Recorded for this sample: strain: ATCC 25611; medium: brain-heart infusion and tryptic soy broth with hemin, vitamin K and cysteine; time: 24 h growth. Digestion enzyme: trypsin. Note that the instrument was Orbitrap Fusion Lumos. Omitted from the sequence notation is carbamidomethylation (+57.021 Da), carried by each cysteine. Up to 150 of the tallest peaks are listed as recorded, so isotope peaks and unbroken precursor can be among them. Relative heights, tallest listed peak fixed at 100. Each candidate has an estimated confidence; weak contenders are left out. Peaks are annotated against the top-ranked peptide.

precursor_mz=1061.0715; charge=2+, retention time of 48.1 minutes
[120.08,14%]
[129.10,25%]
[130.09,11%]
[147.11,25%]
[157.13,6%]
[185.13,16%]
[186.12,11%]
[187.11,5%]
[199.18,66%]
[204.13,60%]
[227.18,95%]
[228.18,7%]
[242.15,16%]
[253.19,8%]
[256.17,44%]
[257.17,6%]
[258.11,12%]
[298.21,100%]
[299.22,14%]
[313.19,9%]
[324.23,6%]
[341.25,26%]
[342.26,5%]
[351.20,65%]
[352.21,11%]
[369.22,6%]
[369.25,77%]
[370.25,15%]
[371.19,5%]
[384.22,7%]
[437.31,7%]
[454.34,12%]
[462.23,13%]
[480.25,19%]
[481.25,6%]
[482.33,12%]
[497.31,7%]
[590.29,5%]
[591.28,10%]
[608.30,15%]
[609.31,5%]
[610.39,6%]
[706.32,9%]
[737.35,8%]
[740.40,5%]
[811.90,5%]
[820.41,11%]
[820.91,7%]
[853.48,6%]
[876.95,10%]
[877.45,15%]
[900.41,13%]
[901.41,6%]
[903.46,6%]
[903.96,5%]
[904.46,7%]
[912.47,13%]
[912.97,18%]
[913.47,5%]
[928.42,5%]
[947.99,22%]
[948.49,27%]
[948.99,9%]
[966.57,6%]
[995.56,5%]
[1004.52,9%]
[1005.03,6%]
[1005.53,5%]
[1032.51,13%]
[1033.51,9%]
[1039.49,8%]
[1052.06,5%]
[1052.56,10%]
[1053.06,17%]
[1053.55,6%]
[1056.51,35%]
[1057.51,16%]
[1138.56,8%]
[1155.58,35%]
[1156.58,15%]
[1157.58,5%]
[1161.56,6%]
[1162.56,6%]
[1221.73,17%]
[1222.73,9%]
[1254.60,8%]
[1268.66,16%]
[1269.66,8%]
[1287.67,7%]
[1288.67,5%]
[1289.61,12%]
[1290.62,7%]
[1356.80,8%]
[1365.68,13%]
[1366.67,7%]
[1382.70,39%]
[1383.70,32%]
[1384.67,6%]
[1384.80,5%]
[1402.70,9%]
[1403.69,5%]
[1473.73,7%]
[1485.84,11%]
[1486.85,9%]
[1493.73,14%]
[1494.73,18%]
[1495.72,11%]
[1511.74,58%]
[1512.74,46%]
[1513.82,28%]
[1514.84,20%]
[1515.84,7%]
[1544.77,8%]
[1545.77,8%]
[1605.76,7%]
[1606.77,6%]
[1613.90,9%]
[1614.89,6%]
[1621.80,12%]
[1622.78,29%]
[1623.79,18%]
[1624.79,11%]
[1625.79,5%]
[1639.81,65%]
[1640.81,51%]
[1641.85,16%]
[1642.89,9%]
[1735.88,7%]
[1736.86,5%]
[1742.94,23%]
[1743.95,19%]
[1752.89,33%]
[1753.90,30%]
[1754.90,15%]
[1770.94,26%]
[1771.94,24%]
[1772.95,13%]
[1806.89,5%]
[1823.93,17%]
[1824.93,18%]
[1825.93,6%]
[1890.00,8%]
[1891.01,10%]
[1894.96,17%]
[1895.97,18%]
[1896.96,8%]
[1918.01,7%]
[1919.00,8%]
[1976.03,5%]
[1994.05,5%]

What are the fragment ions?
b3 298.21
b2 227.18
b4 369.25
a2 199.18
y3 351.20
y13 1639.81
y2 204.13
y12 1511.74
y13 M+1 1640.81
y12 M+1 1512.74
LAA internal 256.17
y11 1382.70
y9 1155.58
y8 1056.51
y14 1752.89
y11 M+1 1383.70
y14 M+1 1753.90
y13-NH3 1622.78
y16²⁺ M+1 948.49
b15 1770.94
a4 341.25
y1-H2O 129.10
y1 147.11
b15 M+1 1771.94
a15 1742.94
y16²⁺ 947.99
y4 480.25
a15 M+1 1743.95
y12-NH3 1494.73
y13-NH3 M+1 1623.79
y15²⁺ M+1 912.97
y15 M+1 1824.93
y16 M+1 1895.97
y15 1823.93
precursor-NH3²⁺ M+1 1053.06
y16 1894.96
b11 1221.73
LA internal 185.13
y8 M+1 1057.51
LQ internal 242.15
y10 1268.66
y5 608.30
y9 M+1 1156.58
y14 M+2 1754.90
b4 M+1 370.25
b15-NH3²⁺ 877.45
b3 M+1 299.22
y12-H2O 1493.73
imm. F 120.08
y4-H2O 462.23
y15²⁺ 912.47
y7 900.41
y11-NH3 1365.68
b15 M+2 1772.95
y13-H2O 1621.80
QE internal 258.11
a5 454.34
b5 482.33
y13²⁺ 820.41
y2-H2O 186.12
y1-NH3 130.09
y12-NH3 M+1 1495.72
y13-NH3 M+2 1624.79
y3 M+1 352.21
a16 M+1 1891.01
y5-NH3 591.28
y14²⁺ 876.95
precursor-NH3²⁺ 1052.56
b11 M+1 1222.73
y16²⁺ M+2 948.99
ALQ internal 313.19
y17²⁺ 1004.52
y16 M+2 1896.96
y6 737.35
y8-NH3 1039.49
a16 1890.00
y10 M+1 1269.66
a12 1356.80
y9-NH3 1138.56
y13²⁺ M+1 820.91
y14-NH3 1735.88
AALQ internal 384.22
y11-NH3 M+1 1366.67
b16 1918.01
y15-H2O²⁺ M+2 904.46
b2 M+1 228.18
y15 M+2 1825.93
y4 M+1 481.25
y7 M+1 901.41
y15-H2O²⁺ 903.46
LA-CO internal 157.13
b8 853.48
precursor-NH3²⁺ M+2 1053.55
b9 966.57
b6 610.39
y17²⁺ M+1 1005.03
LAA internal M+1 257.17
y5-H2O 590.29
y13-NH3²⁺ 811.90
y15²⁺ M+2 913.47
b12 1384.80
y5 M+1 609.31
y15-H2O²⁺ M+1 903.96
a4 M+1 342.26
LQE internal 371.19
y9 M+2 1157.58
y17²⁺ M+2 1005.53
precursor-H2O²⁺ 1052.06
y13-NH3 M+3 1625.79
y2-NH3 187.11
y15-NH3 1806.89

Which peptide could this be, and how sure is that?
LLAALQENIVRYEQEFGK
ID confidence: secure

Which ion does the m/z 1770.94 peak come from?
The identity of the m/z 1770.94 peak is b15: the first 15 residues (LLAALQENIVRYEQE), charge 1+.

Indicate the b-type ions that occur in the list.
b2, b3, b4, b5, b6, b8, b9, b11, b12, b15 and b16.

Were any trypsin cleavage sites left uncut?
1, after R11.

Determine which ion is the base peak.
m/z 298.21 is due to b3, that is, the first 3 residues (LLA), charge 1+.